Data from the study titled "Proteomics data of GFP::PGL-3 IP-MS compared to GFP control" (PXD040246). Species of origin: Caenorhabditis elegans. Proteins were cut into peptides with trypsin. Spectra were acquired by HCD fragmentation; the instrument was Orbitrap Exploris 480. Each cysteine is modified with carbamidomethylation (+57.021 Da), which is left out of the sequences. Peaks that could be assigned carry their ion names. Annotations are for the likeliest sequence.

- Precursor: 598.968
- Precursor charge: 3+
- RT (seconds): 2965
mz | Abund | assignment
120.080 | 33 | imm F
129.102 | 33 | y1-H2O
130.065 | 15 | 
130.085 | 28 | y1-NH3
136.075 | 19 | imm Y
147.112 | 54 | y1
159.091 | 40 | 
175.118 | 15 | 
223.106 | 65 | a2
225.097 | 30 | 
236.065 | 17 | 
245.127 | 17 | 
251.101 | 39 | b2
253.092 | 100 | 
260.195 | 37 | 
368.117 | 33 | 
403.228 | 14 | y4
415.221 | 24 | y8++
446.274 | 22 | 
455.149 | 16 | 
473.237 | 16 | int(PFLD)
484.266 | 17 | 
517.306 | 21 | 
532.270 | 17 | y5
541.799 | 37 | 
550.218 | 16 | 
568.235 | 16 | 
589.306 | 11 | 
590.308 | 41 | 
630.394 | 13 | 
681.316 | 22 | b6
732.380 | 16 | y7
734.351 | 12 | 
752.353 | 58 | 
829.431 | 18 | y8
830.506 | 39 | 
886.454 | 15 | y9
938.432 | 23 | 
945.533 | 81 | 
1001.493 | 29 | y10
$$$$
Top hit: SYVSPFLDGPSLEAANK
Match confidence: very high
Runners-up: -
Calculated monoisotopic mass: 1793.8836 Da; Share of listed intensity explained: 38%; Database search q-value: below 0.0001; Measured neutral mass: 1793.882 Da